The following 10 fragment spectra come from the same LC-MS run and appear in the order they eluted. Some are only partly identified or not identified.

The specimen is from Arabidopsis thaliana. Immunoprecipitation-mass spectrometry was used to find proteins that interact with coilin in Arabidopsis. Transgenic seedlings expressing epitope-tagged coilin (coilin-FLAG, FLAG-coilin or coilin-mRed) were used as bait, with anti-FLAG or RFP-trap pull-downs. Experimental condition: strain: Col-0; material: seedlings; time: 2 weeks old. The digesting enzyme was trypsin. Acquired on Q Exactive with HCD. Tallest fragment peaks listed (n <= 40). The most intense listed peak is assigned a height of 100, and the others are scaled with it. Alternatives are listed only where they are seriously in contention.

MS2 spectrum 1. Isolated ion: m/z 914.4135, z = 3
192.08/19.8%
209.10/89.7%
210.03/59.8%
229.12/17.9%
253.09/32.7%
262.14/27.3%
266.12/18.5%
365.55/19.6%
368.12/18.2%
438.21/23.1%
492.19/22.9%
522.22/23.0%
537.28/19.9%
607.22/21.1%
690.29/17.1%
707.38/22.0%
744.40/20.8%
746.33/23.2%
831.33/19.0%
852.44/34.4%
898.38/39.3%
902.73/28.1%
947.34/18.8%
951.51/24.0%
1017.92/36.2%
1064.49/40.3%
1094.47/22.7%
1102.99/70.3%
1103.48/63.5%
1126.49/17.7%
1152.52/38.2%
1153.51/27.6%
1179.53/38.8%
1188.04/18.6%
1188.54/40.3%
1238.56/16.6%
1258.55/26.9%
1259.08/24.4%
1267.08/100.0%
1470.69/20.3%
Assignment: AHGTAVGLPSEDDMGNSEVGHNALGAGR plus a sodium ion in place of a proton (+21.982 Da), site not determined
Estimated probability: 0.40
Close rivals: anything else, 0.60
Peaks accounted for: y26++ at 1267.08; b2 at 209.10; y22++ at 1102.99; y24++ iso1 at 1188.54; y24-NH3++ at 1179.53; y23++ at 1152.52; y20++ at 1017.92; y9 at 852.44; y26-NH3++ at 1258.55; y10 at 951.51; y15++ at 746.33; b5 at 438.21; y22-NH3++ at 1094.47; b8 at 707.38; b6 at 537.28; y24++ at 1188.04; b3 at 266.12; y25++ at 1238.56

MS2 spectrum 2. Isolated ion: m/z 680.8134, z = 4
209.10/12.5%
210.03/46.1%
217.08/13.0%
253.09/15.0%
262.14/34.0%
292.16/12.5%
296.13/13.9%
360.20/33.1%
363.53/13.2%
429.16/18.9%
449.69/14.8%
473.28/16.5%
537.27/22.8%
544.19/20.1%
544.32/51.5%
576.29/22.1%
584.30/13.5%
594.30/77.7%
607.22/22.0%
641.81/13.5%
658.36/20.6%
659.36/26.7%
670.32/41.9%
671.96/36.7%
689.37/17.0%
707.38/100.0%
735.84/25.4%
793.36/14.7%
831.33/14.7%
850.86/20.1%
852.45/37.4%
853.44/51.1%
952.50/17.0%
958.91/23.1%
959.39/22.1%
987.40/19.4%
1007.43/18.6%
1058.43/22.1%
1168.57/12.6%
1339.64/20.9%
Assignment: AHGTAVGLPSEDDMGNSEVGHN[Deamidated]ALGAGR
Estimated probability: 0.75
Close rivals: AHGTAVGLPSEDDMGN[Deamidated]SEVGHNALGAGR, 0.15
Peaks accounted for (best match): b8 at 707.38; b7 at 594.30; y6 at 544.32; y9 at 853.44; y14++ at 670.32; y20+++ at 671.96; y4 at 360.20; y7 at 659.36; y15++ at 735.84; y19++ at 958.91; b6 at 537.27; b7-H2O at 576.29; y14 at 1339.64; y17++ at 850.86; int. PSEDD at 544.19; int. PSED at 429.16; y20++ at 1007.43; b8-H2O at 689.37; y10 at 952.50; y5 at 473.28; int. HN[Deamidated] at 253.09; y16++ at 793.36; y13++ at 641.81; int. SE at 217.08; y12 at 1168.57; b2 at 209.10

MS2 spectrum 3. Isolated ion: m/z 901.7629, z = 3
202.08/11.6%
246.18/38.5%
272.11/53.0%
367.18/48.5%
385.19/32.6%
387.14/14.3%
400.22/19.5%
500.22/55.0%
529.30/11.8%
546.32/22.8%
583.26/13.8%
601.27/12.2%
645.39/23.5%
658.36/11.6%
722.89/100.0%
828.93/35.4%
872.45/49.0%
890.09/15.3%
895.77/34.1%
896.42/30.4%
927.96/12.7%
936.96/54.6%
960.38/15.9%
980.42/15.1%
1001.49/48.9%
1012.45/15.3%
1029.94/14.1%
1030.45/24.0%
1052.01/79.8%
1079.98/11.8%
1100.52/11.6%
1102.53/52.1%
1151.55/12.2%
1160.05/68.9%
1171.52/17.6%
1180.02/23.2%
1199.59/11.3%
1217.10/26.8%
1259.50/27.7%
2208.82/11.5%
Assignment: C[Pyro-carbamidomethyl]KLDTTEESPDERENTAVVSNVVK
Estimated probability: 0.75
Close rivals: anything else, 0.25
Peaks accounted for: y13++ at 722.89; y19++ at 1052.01; y21++ at 1160.05; b4 at 500.22; y17++ at 936.96; b2 at 272.11; y20++ at 1102.53; y16++ at 872.45; y18++ at 1001.49; b3-H2O at 367.18; y2 at 246.18; y15++ at 828.93; parent-H2O+++ at 895.77; b3 at 385.19; b11 at 1259.50; b18++ iso1 at 1030.45; y6 at 645.39; b21++ at 1180.02; y5 at 546.32; int. VVSN at 400.22; b21-NH3++ at 1171.52; b17++ at 980.42; b18++ at 1029.94; b5-H2O at 583.26; y17-H2O++ at 927.96; b5 at 601.27; y21-NH3++ at 1151.55; y5-NH3 at 529.30; int. SN at 202.08; y12++ at 658.36

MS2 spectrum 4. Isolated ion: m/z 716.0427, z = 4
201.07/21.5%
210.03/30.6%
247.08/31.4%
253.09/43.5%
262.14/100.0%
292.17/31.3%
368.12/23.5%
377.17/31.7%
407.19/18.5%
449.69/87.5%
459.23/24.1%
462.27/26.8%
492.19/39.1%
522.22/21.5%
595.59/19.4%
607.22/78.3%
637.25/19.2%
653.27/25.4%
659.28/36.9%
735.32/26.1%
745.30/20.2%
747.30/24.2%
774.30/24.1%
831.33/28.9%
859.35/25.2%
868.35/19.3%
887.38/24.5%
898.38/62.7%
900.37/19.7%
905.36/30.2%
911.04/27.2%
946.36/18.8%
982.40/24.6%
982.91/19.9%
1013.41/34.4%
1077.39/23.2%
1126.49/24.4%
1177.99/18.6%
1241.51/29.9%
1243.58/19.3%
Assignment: no reliable match

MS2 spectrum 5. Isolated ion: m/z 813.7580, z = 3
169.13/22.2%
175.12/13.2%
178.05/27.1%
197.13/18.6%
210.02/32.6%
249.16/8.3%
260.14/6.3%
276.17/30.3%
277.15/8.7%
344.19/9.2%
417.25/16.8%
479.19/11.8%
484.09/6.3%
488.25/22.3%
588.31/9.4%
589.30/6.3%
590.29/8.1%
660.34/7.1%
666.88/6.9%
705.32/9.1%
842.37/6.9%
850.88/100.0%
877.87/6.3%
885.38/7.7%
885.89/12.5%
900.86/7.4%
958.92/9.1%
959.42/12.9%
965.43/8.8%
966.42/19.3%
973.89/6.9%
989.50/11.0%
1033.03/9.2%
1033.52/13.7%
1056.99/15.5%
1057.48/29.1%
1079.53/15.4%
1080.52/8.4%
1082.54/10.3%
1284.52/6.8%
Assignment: SSSGLRPSKTLFVINFDAQN[Deamidated]TR
Estimated probability: 0.85
Close rivals: anything else, 0.15
Peaks accounted for: y2 at 276.17; y8 at 966.42; y1 at 175.12; b6 at 588.31; y6 at 705.32; y5 at 590.29

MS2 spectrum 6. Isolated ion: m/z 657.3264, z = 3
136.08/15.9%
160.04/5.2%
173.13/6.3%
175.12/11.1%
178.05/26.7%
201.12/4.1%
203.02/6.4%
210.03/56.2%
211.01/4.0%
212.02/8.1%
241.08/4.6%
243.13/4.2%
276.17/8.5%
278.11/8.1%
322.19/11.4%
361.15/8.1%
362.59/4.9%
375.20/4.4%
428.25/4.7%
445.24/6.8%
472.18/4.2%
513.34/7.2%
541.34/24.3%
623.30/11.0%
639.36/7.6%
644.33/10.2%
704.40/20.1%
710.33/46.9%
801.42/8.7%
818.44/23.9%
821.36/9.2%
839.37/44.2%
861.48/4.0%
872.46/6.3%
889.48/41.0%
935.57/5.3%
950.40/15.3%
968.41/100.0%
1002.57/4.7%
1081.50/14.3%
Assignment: KADLLYNAIEESN[Ammonia-loss]GFFR
Estimated probability: 0.70
Close rivals: anything else, 0.30
Peaks accounted for: y8 at 968.41; y6 at 710.33; y7 at 839.37; b8 at 889.48; b5 at 541.34; b7 at 818.44; b6 at 704.40; imm Y at 136.08; y8-H2O at 950.40; y9 at 1081.50; y2 at 322.19; y1 at 175.12; y5 at 623.30; y7-H2O at 821.36; b7-NH3 at 801.42; int. YN at 278.11; a5 at 513.34; b8++ at 445.24; b8-NH3 at 872.46; b4 at 428.25; b9 at 1002.57; int. IE at 243.13

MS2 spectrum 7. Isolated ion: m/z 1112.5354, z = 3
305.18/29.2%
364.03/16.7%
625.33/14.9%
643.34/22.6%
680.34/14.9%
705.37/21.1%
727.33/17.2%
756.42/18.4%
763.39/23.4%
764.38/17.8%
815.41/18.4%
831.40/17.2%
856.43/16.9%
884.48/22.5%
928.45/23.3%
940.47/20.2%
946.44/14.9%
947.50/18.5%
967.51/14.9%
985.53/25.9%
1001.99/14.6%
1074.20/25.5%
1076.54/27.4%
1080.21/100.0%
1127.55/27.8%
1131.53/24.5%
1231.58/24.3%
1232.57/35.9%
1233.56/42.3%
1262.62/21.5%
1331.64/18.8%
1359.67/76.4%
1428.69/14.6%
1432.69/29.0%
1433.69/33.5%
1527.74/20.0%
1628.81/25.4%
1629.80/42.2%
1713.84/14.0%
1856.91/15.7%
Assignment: LSANKELQTPAKENGEVS[Phospho]PWEELSEALSAK
Estimated probability: 0.90
Peaks accounted for: y12 at 1359.67; y3 at 305.18; y10 at 1076.54; b9 at 985.53; b6 at 643.34; b8 at 884.48; y11 at 1262.62; y7 at 705.37; y14-H3PO4 at 1527.74; y9 at 947.50; b7 at 756.42; y14-H3PO4++ at 764.38; b6-H2O at 625.33; y12++ at 680.34; b9-H2O at 967.51; y13-H3PO4 at 1428.69; y16-H3PO4 at 1713.84

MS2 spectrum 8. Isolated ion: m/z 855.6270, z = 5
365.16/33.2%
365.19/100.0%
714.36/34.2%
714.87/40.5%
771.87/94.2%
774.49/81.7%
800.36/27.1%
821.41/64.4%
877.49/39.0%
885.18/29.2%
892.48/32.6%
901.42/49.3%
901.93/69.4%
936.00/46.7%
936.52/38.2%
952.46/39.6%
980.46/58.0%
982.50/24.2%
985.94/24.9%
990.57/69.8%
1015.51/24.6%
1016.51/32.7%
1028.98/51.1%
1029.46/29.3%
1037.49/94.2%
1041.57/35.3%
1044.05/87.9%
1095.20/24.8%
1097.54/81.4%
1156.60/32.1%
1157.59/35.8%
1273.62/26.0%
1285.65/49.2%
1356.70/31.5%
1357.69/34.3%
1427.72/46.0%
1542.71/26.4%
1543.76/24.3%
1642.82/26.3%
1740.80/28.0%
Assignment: SEPVIHTLLPLSPKGEIC[Carbamidomethyl]DINGTC[Carbamidomethyl]VDAAEDEFFRLTTK at M+1
Estimated probability: 0.70
Close rivals: SEPVIHTLLPLSPKGEIC[Carbamidomethyl]DIN[Deamidated]GTC[Carbamidomethyl]VDAAEDEFFRLTTK, 0.20
Peaks accounted for (best match): y13++ at 771.87; y18++ at 1037.49; b19++ at 1044.05; b9 at 990.57; y14++ at 821.41; y17++ at 980.46; y18-NH3++ at 1028.98; y15++ at 901.42; y10 at 1285.65; y12 at 1427.72; y12++ iso1 at 714.87; b8 at 877.49; b21++ at 1157.59; y8 at 1041.57; b25-NH3++ at 1357.69; y12++ at 714.36; y9 at 1156.60; y11 at 1356.70; y13 at 1542.71; y29+++ at 1095.20

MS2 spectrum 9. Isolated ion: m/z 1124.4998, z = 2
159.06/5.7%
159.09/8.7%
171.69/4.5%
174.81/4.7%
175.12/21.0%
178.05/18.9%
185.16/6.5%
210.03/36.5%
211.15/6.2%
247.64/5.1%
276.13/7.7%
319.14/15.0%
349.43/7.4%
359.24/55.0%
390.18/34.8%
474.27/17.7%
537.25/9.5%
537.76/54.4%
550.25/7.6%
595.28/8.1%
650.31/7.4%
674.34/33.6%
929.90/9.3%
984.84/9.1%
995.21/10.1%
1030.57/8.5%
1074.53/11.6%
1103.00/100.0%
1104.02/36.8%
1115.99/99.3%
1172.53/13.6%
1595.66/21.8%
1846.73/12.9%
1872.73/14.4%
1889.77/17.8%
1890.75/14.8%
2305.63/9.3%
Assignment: [Carbamyl]-AGFAFVYMEDERDAEDAIR
Estimated probability: 0.80
Close rivals: anything else, 0.20
Peaks accounted for: parent-NH3++ at 1115.99; y3 at 359.24; y9++ at 537.76; b4 at 390.18; y6 at 674.34; y13-NH3 at 1595.66; y1 at 175.12; b16 at 1889.77; y4 at 474.27; b3 at 319.14; b16-NH3 at 1872.73; y10-NH3 at 1172.53; y9 at 1074.53; b5 at 537.25; y15++ at 929.90; y10++ at 595.28; int. GFA at 276.13

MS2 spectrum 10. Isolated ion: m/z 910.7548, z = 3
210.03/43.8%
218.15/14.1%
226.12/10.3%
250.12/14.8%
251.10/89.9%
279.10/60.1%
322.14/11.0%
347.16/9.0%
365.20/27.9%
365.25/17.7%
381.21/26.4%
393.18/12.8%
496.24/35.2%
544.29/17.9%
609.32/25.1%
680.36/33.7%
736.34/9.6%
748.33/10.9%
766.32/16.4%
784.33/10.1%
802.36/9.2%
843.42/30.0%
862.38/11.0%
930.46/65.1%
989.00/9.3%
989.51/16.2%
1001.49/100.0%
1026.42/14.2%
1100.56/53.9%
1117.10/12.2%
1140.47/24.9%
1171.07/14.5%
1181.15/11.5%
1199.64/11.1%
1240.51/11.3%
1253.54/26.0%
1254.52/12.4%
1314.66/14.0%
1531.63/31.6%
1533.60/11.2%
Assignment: N[Deamidated]YINGGQFDKDYDVVASYAIDYAK
Estimated probability: 0.90
Peaks accounted for: y9 at 1001.49; a2 at 251.10; y8 at 930.46; b2 at 279.10; y10 at 1100.56; y4 at 496.24; y6 at 680.36; b13 at 1531.63; y7 at 843.42; y3 at 381.21; b11 at 1253.54; y5 at 609.32; b13++ at 766.32; y2 at 218.15; y12 at 1314.66; int. ASYA at 393.18; y11 at 1199.64; int. ASY at 322.14; b7 at 748.33